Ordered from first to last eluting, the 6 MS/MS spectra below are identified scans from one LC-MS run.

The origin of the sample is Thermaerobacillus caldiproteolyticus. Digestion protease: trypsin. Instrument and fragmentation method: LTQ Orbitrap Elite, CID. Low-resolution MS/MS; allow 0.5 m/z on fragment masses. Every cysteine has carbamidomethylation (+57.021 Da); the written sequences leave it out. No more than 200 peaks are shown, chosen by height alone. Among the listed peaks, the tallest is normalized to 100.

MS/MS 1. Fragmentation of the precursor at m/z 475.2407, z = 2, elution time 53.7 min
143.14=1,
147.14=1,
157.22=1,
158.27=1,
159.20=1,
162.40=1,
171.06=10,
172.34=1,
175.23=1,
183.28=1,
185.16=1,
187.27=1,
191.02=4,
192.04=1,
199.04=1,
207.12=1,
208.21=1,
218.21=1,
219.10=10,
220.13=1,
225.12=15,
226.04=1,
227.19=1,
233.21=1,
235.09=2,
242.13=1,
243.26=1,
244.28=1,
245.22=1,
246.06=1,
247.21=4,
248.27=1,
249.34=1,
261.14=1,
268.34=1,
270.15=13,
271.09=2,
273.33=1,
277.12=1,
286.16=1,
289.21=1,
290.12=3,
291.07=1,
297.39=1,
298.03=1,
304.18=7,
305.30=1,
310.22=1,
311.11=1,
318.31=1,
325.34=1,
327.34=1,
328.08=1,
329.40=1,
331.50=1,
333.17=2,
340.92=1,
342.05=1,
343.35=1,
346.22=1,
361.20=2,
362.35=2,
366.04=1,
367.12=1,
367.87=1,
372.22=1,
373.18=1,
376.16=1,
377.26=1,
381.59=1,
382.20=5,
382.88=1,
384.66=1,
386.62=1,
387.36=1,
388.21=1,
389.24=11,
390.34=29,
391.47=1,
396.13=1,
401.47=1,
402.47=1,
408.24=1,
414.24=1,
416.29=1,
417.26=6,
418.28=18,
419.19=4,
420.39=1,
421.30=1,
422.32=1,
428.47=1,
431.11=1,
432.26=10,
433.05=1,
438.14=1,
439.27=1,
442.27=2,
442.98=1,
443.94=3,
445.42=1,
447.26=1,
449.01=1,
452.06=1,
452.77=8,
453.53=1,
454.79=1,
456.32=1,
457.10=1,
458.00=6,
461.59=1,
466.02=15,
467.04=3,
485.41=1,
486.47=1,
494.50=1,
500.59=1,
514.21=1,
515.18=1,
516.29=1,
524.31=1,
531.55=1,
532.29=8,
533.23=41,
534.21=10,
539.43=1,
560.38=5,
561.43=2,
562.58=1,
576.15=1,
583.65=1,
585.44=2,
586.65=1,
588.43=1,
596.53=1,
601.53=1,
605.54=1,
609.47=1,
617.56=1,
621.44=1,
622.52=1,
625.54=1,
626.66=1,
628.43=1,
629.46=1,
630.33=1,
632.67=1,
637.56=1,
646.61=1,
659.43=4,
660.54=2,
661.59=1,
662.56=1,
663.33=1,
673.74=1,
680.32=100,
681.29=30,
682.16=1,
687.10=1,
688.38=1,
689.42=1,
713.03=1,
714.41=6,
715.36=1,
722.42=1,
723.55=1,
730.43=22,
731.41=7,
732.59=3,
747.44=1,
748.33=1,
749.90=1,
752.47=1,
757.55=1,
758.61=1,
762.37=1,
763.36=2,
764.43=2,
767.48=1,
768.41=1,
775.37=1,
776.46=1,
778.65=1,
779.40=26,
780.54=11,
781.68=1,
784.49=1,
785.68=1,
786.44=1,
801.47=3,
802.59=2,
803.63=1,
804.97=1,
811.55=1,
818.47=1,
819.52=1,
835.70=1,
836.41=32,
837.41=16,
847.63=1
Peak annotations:
b2: 171.06
b3: 270.15
y2: 304.18
a4: 389.24
y6(2+): 390.34
b4: 417.26
y3: 418.28
y3 isotope: 419.19
prec-18(2+): 466.02
b5: 532.29
y4: 533.23
y4 isotope: 534.21
y5: 680.32
y5 isotope: 681.29
y6: 779.40
y6 isotope: 780.54
y7: 836.41
y7 isotope: 837.41
Candidate sequences:
- IGVFDNER	99%

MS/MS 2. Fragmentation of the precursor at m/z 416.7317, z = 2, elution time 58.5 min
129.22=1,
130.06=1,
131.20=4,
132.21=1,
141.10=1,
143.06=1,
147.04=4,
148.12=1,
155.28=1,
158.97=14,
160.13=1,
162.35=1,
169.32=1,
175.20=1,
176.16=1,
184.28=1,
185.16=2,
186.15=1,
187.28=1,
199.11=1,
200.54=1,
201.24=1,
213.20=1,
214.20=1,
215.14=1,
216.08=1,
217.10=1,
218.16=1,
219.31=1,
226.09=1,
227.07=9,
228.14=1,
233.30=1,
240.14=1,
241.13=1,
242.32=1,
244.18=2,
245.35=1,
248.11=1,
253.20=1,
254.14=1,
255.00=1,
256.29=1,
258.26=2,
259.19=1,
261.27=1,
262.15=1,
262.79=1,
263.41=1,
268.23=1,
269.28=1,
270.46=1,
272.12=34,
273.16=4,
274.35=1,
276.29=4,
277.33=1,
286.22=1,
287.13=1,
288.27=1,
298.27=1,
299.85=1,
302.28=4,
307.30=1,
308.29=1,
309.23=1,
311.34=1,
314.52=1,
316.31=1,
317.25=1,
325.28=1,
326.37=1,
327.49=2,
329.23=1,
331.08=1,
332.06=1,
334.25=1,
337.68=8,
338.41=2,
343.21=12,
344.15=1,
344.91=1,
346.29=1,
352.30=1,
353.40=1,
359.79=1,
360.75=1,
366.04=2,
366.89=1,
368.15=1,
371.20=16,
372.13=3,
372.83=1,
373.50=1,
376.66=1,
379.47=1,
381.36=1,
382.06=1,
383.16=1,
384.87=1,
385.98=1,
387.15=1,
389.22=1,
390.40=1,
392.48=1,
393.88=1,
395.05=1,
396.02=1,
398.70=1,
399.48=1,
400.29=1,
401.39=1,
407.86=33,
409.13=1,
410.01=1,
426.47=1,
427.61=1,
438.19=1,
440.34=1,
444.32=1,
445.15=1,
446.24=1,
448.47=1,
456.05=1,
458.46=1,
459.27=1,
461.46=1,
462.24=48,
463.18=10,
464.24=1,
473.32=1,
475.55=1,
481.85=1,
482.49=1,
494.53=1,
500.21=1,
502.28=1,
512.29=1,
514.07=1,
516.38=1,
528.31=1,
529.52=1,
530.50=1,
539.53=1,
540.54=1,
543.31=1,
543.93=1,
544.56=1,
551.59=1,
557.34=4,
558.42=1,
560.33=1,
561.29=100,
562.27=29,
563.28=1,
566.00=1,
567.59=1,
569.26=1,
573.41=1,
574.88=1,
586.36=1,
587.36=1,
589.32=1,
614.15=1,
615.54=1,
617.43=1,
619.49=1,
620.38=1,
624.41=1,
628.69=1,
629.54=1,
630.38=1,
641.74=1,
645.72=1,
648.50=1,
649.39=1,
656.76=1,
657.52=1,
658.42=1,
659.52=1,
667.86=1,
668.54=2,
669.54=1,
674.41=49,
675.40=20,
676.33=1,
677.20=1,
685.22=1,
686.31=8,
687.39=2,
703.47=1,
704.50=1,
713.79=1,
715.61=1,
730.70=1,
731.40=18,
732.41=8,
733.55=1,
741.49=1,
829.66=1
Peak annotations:
a2: 131.20
y1: 147.04
y2-18: 258.26
b3: 272.12
y2: 276.29
y5(2+): 337.68
a4: 343.21
b4: 371.20
b4 isotope: 372.13
prec-18(2+): 407.86
y3: 462.24
y3 isotope: 463.18
b5: 557.34
b5 isotope: 558.42
y4: 561.29
y4 isotope: 562.27
y5: 674.41
y5 isotope: 675.40
b6: 686.31
b6 isotope: 687.39
y6: 731.40
y6 isotope: 732.41
Candidate sequences:
- TGLVWEK	99%

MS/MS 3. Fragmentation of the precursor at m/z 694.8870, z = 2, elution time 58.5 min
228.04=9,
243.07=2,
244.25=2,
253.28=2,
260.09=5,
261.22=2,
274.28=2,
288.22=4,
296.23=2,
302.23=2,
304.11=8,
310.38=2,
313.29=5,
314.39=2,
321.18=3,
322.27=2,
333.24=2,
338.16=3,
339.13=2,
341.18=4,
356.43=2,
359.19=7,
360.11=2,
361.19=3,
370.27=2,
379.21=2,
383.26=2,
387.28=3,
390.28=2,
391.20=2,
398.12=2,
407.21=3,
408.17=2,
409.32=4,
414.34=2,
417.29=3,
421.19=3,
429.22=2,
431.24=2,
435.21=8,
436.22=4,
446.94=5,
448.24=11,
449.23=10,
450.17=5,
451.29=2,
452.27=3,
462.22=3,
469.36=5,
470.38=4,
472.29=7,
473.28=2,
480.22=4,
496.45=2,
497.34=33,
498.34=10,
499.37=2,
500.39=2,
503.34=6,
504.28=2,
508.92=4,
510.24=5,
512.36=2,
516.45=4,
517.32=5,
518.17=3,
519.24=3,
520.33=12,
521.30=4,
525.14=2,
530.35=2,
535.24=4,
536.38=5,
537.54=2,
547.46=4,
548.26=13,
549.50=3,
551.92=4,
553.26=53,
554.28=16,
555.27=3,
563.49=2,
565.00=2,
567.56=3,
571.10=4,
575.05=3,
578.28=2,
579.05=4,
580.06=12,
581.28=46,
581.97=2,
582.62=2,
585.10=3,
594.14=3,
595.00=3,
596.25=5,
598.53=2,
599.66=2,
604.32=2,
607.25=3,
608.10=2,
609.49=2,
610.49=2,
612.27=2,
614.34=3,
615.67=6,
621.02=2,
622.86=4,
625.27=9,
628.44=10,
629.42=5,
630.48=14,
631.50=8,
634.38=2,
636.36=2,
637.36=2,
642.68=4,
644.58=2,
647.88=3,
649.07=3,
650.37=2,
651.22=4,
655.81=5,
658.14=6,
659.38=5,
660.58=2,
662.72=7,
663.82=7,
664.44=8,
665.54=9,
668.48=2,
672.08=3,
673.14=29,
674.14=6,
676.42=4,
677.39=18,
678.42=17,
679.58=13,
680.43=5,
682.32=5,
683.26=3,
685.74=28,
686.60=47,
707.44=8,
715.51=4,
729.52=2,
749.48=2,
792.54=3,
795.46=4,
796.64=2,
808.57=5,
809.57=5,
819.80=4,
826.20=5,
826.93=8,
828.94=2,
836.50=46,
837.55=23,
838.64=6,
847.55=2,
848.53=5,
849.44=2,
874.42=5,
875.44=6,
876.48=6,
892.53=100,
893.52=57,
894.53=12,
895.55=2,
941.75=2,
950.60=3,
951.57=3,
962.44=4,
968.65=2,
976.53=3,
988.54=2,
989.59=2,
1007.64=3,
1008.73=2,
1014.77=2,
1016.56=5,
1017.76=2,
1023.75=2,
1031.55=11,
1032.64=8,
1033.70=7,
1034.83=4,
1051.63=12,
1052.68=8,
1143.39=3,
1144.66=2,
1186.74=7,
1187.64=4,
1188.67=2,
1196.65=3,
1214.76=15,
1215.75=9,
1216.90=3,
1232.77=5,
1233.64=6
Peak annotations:
b3: 228.04
a4: 313.29
y2-17: 321.18
y2: 338.16
b4: 341.18
a5: 469.36
b5: 497.34
b5 isotope: 498.34
y5: 553.26
y5 isotope: 554.28
y10(2+): 581.28
y6: 682.32
prec-18(2+): 685.74
b7: 707.44
y7: 795.46
y7 isotope: 796.64
b8: 836.50
b8 isotope: 837.55
y8-18: 874.42
b9-17: 876.48
y8: 892.53
b10: 950.60
y9-17: 1031.55
y9-17 isotope: 1032.64
b11: 1051.63
b11 isotope: 1052.68
b12-18: 1196.65
b12: 1214.76
b12 isotope: 1215.75
Candidate sequences:
- GGLLRPIEGGTYR	99%

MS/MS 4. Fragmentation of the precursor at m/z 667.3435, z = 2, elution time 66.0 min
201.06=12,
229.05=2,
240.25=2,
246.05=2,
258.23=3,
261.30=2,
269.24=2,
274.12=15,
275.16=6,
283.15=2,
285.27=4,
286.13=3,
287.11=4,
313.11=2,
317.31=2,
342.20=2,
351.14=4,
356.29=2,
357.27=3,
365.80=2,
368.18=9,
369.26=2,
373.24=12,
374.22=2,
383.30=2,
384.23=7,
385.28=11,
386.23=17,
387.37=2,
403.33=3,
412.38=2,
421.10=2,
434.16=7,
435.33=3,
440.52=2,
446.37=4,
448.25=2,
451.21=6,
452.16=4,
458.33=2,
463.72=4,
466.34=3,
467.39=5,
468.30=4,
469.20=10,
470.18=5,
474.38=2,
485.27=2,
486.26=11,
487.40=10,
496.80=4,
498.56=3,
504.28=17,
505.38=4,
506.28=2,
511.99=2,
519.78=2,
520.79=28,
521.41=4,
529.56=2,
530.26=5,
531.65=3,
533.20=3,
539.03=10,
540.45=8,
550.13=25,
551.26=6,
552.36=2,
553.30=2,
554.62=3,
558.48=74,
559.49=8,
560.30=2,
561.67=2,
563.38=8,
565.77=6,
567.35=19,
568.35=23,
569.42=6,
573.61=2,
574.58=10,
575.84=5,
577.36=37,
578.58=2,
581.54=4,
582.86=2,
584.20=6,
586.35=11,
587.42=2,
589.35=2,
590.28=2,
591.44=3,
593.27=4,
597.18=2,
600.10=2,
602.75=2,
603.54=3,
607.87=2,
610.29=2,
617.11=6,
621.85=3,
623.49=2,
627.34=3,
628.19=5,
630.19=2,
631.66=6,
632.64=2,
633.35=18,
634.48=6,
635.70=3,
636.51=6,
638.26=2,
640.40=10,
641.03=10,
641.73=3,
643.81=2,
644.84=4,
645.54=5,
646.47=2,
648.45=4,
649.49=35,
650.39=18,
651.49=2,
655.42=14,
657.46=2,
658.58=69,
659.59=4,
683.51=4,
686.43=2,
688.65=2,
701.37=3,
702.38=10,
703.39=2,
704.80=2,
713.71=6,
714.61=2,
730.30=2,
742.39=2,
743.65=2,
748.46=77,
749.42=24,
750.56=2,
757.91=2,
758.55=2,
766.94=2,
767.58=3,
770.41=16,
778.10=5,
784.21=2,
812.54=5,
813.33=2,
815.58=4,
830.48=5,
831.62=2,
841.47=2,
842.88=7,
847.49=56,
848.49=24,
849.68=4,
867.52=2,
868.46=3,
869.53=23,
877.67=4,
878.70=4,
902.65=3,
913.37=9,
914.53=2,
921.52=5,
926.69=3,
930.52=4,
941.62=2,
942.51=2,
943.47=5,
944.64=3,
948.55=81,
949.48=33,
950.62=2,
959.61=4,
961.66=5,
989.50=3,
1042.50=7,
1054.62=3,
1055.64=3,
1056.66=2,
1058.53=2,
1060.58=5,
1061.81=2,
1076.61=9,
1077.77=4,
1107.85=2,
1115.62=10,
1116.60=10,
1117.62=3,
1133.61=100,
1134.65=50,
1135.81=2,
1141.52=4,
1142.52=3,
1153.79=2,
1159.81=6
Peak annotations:
b2: 201.06
b3: 258.23
y2: 274.12
b4-18: 368.18
y3: 373.24
y3 isotope: 374.22
b4: 386.23
b4 isotope: 387.37
b5-18: 469.20
y4-18: 486.26
y4: 504.28
y4 isotope: 505.38
y9(2+): 539.03
y10(2+): 567.35
b6-18: 568.35
b6-18 isotope: 569.42
b6: 586.35
b6 isotope: 587.42
y5: 633.35
y5 isotope: 634.48
prec-18(2+): 658.58
b7: 701.37
y6: 748.46
y6 isotope: 749.42
y7: 847.49
y7 isotope: 848.49
y8-18: 930.52
b9-18: 943.47
b9-18 isotope: 944.64
y8: 948.55
y8 isotope: 949.48
b10-18: 1042.50
y9-18: 1058.53
b10: 1060.58
y9: 1076.61
y9 isotope: 1077.77
y10-18: 1115.62
y10-17: 1116.60
y10-17 isotope: 1117.62
y10: 1133.61
y10 isotope: 1134.65
Candidate sequences:
- TVGQTVDEMVVR	99%

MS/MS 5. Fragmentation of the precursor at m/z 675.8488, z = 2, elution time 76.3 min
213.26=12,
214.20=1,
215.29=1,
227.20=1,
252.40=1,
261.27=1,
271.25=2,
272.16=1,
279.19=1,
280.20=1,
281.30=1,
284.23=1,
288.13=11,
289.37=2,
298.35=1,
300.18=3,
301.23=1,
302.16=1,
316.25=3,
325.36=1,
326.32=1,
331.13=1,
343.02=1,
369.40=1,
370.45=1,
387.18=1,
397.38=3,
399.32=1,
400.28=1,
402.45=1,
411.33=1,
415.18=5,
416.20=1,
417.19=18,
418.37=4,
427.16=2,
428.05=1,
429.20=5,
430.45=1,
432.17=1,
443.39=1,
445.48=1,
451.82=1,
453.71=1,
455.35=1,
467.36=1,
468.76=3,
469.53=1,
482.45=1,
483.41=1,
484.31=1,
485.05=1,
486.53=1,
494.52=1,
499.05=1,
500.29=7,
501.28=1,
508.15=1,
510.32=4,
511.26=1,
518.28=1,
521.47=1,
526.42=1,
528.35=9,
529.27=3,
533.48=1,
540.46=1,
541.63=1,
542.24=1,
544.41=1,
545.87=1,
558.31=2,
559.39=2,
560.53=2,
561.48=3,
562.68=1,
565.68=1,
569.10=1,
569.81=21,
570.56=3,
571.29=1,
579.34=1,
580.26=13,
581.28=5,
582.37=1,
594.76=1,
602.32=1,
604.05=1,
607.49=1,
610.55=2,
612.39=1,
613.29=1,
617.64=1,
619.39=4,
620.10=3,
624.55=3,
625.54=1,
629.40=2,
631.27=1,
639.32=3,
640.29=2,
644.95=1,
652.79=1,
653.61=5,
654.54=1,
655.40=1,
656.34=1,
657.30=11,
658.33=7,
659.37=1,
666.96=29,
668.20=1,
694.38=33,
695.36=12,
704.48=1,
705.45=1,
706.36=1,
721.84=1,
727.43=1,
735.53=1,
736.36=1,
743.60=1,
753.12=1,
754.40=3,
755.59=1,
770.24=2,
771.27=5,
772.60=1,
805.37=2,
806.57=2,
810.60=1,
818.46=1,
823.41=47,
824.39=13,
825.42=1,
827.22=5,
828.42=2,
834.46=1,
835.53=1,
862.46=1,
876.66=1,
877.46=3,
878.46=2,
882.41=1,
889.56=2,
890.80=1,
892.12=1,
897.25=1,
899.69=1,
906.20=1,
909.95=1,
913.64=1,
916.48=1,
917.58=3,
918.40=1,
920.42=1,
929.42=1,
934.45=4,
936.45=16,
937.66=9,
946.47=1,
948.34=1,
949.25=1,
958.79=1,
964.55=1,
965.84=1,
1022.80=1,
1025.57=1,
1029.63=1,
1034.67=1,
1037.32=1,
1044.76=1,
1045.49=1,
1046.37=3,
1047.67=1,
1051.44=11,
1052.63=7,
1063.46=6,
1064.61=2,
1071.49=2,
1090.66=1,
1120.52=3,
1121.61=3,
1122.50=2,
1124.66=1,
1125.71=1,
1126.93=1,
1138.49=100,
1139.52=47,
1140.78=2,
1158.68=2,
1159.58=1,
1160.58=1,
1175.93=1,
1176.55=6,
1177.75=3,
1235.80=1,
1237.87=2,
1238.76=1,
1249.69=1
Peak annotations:
b2: 213.26
y2: 288.13
b3: 300.18
b4: 415.18
b4 isotope: 416.20
y3: 417.19
y3 isotope: 418.37
y7(2+): 468.76
a5: 500.29
b5-18: 510.32
b5-18 isotope: 511.26
b5: 528.35
b5 isotope: 529.27
y9(2+): 569.81
y4: 580.26
y4 isotope: 581.28
y10(2+): 619.39
b6-18: 639.32
b6-18 isotope: 640.29
b6: 657.30
prec-18(2+): 666.96
y5: 694.38
y5 isotope: 695.36
b7-17: 754.40
b7-17 isotope: 755.59
b7: 771.27
y6: 823.41
y6 isotope: 824.39
b8: 934.45
y7: 936.45
b9-17: 1046.37
y8: 1051.44
y8 isotope: 1052.63
b9: 1063.46
b9 isotope: 1064.61
y9-18: 1120.52
y9-18 isotope: 1121.61
y9: 1138.49
y9 isotope: 1139.52
b10: 1176.55
Candidate sequences:
- LVSDLENYELR	99%

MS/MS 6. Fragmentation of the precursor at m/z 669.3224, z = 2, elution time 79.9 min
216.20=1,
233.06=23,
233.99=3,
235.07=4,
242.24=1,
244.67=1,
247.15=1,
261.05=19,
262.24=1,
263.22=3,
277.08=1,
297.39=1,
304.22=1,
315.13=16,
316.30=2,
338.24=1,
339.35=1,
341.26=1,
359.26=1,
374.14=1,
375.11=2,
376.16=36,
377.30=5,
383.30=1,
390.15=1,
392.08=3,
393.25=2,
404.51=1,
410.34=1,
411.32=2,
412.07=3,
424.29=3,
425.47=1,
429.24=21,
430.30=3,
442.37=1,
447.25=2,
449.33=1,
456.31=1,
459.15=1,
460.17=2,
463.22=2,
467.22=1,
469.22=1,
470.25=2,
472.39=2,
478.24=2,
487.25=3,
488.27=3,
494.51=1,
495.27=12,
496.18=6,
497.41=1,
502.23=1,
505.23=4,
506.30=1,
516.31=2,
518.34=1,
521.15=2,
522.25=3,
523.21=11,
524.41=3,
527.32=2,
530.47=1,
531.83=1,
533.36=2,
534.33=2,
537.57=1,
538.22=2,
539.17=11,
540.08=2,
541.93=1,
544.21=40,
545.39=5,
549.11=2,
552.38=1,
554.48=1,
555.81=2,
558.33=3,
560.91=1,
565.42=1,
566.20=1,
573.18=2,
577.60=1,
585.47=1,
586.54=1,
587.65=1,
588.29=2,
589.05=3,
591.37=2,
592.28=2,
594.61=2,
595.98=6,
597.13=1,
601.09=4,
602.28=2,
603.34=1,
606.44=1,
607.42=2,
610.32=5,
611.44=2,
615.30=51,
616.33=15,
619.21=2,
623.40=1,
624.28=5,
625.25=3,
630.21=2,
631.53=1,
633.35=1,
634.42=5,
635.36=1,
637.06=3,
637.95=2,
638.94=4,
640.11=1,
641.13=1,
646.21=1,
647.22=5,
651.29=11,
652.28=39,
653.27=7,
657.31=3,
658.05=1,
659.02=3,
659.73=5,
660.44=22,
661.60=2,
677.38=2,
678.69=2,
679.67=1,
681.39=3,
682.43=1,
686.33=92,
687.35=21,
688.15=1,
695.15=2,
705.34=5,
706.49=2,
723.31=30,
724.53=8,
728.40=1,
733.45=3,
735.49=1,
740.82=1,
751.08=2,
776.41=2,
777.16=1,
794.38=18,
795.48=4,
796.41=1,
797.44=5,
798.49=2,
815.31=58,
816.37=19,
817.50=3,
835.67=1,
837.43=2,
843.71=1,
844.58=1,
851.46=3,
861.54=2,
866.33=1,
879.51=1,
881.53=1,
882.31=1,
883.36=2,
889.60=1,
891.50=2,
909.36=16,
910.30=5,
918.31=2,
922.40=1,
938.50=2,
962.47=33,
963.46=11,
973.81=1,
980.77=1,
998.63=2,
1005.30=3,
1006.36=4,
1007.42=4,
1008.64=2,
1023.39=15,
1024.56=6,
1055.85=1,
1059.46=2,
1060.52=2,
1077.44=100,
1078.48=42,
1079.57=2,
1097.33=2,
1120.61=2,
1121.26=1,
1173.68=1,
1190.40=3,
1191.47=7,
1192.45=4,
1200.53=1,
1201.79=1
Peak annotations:
a2: 233.06
b2: 261.05
y3: 315.13
b3: 376.16
b3 isotope: 377.30
y4: 429.24
y4 isotope: 430.30
a4: 495.27
b4-18: 505.23
b4-18 isotope: 506.30
b4: 523.21
y10(2+): 539.17
y5: 544.21
y5 isotope: 545.39
y6: 615.30
y6 isotope: 616.33
a5: 624.28
b5: 652.28
b5 isotope: 653.27
prec-18(2+): 660.44
y7: 686.33
y7 isotope: 687.35
b6-18: 705.34
b6-18 isotope: 706.49
b6: 723.31
b7: 794.38
b7 isotope: 795.48
y8-18: 797.44
y8-18 isotope: 798.49
y8: 815.31
y8 isotope: 816.37
b8: 909.36
b8 isotope: 910.30
y9: 962.47
y9 isotope: 963.46
b9-18: 1005.30
b9-17: 1006.36
b9: 1023.39
b9 isotope: 1024.56
y10-18: 1059.46
y10-17: 1060.52
y10: 1077.44
y10 isotope: 1078.48
b11: 1191.47
b11 isotope: 1192.45
Candidate sequences:
- FLDFEAADNPAK	99%